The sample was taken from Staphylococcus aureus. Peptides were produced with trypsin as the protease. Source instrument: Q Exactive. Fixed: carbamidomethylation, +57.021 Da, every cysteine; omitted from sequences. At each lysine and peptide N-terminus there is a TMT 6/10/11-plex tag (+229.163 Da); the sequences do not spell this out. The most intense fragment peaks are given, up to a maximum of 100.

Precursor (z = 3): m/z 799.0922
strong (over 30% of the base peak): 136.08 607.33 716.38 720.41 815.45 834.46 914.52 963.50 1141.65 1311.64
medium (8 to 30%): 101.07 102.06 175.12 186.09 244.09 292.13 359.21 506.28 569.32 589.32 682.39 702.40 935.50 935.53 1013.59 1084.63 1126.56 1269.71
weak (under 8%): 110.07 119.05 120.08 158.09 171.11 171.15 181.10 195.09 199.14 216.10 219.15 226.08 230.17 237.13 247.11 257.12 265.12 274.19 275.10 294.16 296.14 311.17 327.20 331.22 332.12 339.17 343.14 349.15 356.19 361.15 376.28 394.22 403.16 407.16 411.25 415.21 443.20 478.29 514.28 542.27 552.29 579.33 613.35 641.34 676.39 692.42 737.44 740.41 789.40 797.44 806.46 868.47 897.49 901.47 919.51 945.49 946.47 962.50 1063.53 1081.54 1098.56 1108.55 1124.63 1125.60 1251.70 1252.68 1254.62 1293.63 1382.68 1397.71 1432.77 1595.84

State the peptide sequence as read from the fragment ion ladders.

At charge 3+, a precursor m/z of 799.0922 gives a neutral mass of 2394.255 Da.

y-ion ladder, read starting at the C-terminus, from H2O plus a proton (19.018):
y1 175.12: +156.10 = R
y2 274.19: +99.07 = V
y3 411.25: +137.06 = H
y5 569.32: +158.07 = a mass that would fit A + S, or G + T
y6 716.38: +147.06 = F
y7 815.45: +99.07 = V
y8 914.52: +99.07 = V
y9 1013.59: +99.07 = V
y10 1084.63: +71.04 = A
y11 1141.65: +57.02 = G
y12 1269.71: +128.06 = Q
y13 1432.77: +163.06 = Y
How far from the last y ion to MH+? 962.49 = an unread stretch

With a proton (1.007) as the starting point, the b ladder from the N-terminus reads:
b1 359.21: +358.20 = E with the terminal +229.16
b2 506.28: +147.07 = F
b3 607.33: +101.05 = T
b4 720.41: +113.08 = L/I
b5 834.46: +114.05 = N
b6 963.50: +129.04 = E
b7 1126.56: +163.06 = Y
b8 1254.62: +128.06 = Q
b9 1311.64: +57.02 = G
b10 1382.68: +71.04 = A

Partial sequence: EFTLNEYQGAVVVF[158.07]HVR. L = Leu or Ile.

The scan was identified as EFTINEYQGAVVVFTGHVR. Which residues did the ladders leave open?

158.07 = TG (calculated 158.069)
The peptide's calculated mass is 2394.253 Da.

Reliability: confident
Peak annotations: y_1 175.12, y_2 274.19, y_3 411.25, y_5 569.32, y_6 716.38, y_7 815.45, y_8 914.52, y_9 1013.59, y_10 1084.63, y_11 1141.65, y_12 1269.71, y_13 1432.77, y_17^2 945.49, b_1 359.21, b_2 506.28, b_3 607.33, b_4 720.41, b_5 834.46, b_6 963.50, b_7 1126.56, b_8 1254.62, b_9 1311.64, b_10 1382.68, y_1-NH3 158.09, y_3-NH3 394.22, y_5-NH3 552.29, y_7-H2O 797.44, y_8-NH3 897.49, y_11-NH3 1124.63, y_12-H2O 1251.70, y_12-NH3 1252.68, b_3-H2O 589.32, b_4-H2O 702.40, b_6-NH3 946.47, b_7-H2O 1108.55, b_9-H2O 1293.63, a_1 331.22, a_2 478.29, a_3 579.33, a_4 692.42, a_5 806.46, a_6 935.50, a_7 1098.56, int. AV 171.11, int. VV-CO 171.15, int. QG 186.09, int. GH 195.09, int. VV 199.14, int. NE-CO 216.10, int. NE-H2O 226.08, int. HV 237.13, int. NE 244.09, int. QGA 257.12, int. YQ 292.13, int. GHV 294.16, int. TGH 296.14, int. GAVV 327.20, int. YQG 349.15, int. QGAV 356.19, int. NEY 407.16, int. FTGH 443.20, imm. Q 101.07, imm. E 102.06, imm. H 110.07, imm. F 120.08, imm. Y 136.08, intact tag 230.17